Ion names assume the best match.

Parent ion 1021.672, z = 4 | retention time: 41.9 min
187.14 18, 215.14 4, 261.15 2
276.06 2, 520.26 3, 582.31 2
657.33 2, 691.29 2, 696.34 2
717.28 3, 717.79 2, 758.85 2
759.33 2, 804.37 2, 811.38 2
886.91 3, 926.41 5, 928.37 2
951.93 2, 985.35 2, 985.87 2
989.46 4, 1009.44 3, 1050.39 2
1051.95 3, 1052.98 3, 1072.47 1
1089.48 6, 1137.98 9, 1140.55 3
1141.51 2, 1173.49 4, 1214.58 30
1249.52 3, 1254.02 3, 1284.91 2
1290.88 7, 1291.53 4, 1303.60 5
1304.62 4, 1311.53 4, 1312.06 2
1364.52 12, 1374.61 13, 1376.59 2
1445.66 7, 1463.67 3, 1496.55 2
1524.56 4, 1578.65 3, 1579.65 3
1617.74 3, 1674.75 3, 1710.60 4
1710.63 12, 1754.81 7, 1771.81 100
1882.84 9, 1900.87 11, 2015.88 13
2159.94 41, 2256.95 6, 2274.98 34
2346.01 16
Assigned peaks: 261.15 (y2); 520.26 (y4); 657.33 (y5); 804.37 (y6); 989.46 (y8); 1214.58 (y10); 1374.61 (y11); 1445.66 (y12); 758.85 (y13++); 1617.74 (y14); 1674.75 (y15); 1771.81 (y16); 1900.87 (y17); 2015.88 (y18); 1051.95 (y19++); 2159.94 (y20); 2274.98 (y21); 1137.98 (y21++); 2346.01 (y22); 1173.49 (y22++); 215.14 (b2); 1140.55 (b10); 1303.60 (b11); 1578.65 (b13); 1754.81 (y16-NH3); 1882.84 (y17-H2O); 2256.95 (y21-H2O); 1311.53 (b24-NH3++); 187.14 (a2); 582.31 (int. PFSHI); 1579.65 (b13 M+1)
Interpretation: TIPFSHINDDYC[Carbamidomethyl]DC[Carbamidomethyl]ADGSDEPGTAAC[Carbamidomethyl]PQGQFHC[Carbamidomethyl]VNK
Match confidence: near certain
Mods: carbamidomethylation on C12, carbamidomethylation on C14, carbamidomethylation on C26 and carbamidomethylation on C33 | Elemental formula: C169H247N49O62S4 | Calculated mass: 4082.6564 Da | Taxon: Drosophila melanogaster | Measured neutral mass: 4082.659 Da

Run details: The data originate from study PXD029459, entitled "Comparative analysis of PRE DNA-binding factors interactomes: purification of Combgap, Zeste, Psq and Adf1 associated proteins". In terms of species, the sample is from Drosophila melanogaster. Recorded for this sample: strain: S2 cells; material: nuclear extract; extract: immunoprecipitation eluate. Protein cleavage by trypsin. Measured on Orbitrap Fusion Lumos.